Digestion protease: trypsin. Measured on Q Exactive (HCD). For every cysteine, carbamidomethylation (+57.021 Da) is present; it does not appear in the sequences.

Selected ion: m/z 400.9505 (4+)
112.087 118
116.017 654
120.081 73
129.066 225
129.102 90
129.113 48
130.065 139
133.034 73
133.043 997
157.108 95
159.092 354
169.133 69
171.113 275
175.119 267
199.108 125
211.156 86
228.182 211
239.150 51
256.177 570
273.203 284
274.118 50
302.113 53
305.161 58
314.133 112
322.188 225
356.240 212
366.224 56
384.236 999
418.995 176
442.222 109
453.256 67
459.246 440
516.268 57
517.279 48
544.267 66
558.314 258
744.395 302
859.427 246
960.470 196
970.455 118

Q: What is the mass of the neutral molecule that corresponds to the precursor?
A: 1599.773 Da, i.e. (m/z − 1.00728) × 4.

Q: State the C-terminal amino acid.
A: The residue is arginine (R).

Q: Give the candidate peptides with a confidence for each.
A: RVQCPTDWVHFR 99%

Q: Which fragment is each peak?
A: {"175.12": "y1", "322.19": "y2", "459.25": "y3", "558.31": "y4", "744.40": "y5", "859.43": "y6", "960.47": "y7", "256.18": "b2", "384.24": "b3", "544.27": "b4", "157.11": "y1-H2O", "305.16": "y2-NH3", "442.22": "y3-NH3", "239.15": "b2-NH3", "120.08": "b2-NH3++", "366.22": "b3-H2O", "129.11": "a1", "228.18": "a2", "356.24": "a3", "516.27": "a4", "171.11": "internal-PT-CO", "199.11": "internal-PT", "274.12": "internal-DW-CO", "302.11": "internal-DW", "314.13": "internal-PTD", "112.09": "imm. R-NH3", "133.04": "imm. C(cam)", "159.09": "imm. W"}